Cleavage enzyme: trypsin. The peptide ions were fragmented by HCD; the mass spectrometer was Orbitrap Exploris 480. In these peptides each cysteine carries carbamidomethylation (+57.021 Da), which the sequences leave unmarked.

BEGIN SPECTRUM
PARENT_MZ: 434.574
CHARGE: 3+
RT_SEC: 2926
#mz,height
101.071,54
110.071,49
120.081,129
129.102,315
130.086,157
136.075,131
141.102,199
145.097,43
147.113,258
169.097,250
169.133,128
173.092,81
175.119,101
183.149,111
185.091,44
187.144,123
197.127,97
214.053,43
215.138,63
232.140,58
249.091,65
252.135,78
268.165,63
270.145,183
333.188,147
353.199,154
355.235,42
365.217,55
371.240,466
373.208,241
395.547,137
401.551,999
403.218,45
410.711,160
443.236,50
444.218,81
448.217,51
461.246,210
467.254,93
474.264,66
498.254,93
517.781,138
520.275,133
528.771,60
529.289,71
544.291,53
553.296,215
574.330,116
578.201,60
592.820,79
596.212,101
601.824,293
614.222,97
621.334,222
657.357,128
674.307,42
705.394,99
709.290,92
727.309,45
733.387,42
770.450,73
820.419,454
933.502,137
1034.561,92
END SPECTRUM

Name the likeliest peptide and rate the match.
VPATIN[+0.9840]GKFPEK (confidence 99%)

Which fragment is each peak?
y11^3 401.551
y7 820.419
y1-18 129.102
y11^2 601.824
y1 147.113
y3 373.208
y10^2 553.296
int(PAT) 270.145
y7^2 410.711
y1-17 130.086
y6^2 353.199
y9^2 517.781
y8 933.502
y4 520.275
immonium F 120.081
a2 169.133
y6 705.394
b2 197.127
int(PATIN[+0.9840]) 498.254
y8^2 467.254
y9 1034.561
y11-18^2 592.820
int(PAT-18) 252.135
b3 268.165
y10-18^2 544.291
int(N[+0.9840]GKF) 448.217